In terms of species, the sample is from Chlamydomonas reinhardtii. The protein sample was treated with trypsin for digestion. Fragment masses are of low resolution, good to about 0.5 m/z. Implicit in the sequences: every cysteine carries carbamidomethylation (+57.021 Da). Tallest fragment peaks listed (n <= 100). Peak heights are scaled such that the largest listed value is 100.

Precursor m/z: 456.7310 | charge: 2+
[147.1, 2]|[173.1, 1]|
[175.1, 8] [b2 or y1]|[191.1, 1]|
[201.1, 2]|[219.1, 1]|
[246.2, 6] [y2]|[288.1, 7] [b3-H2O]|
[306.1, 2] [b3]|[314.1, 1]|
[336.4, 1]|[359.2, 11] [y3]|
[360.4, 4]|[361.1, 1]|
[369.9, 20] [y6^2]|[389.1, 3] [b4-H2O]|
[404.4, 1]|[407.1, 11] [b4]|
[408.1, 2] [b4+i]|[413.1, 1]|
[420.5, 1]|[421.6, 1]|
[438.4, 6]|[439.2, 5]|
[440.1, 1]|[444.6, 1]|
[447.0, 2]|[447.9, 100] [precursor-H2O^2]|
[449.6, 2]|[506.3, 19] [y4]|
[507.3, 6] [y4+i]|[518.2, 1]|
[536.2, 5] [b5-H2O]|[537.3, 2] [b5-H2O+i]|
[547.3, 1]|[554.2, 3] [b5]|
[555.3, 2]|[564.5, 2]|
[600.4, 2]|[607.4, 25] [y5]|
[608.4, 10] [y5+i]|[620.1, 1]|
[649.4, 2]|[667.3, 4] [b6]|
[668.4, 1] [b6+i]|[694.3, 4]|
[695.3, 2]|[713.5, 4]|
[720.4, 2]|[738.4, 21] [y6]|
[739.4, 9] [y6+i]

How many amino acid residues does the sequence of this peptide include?
Residue count: 8.

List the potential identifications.
SSMTFLAR (confidence 0.99)